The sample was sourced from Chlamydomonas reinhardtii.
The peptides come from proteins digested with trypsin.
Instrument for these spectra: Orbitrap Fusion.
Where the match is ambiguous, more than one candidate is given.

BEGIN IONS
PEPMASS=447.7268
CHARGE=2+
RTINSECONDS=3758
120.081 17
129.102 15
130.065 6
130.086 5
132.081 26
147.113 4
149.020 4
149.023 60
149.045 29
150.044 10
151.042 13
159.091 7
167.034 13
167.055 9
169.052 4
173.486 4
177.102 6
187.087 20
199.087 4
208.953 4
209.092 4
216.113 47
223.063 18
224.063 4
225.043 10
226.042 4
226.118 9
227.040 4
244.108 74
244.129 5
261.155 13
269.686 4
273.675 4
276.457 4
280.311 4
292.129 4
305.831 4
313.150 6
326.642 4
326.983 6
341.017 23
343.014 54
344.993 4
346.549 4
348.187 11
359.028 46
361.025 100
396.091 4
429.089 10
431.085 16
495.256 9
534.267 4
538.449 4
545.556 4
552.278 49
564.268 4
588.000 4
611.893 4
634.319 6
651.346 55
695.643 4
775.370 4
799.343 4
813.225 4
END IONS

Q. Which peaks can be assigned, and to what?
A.
* 147.113 = y1
* 261.155 = y2
* 348.187 = y3
* 495.256 = y4
* 552.278 = y5
* 651.346 = y6
* 244.108 = b2
* 129.102 = y1-H2O
* 130.086 = y1-NH3
* 244.129 = y2-NH3
* 534.267 = y5-H2O
* 634.319 = y6-NH3
* 216.113 = a2
* 292.129 = int. GFS
* 120.081 = imm. F
* 159.091 = imm. W

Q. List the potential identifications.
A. {"GWVGFSNK": "99%"}

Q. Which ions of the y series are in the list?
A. y1, y2, y3, y4, y5 and y6.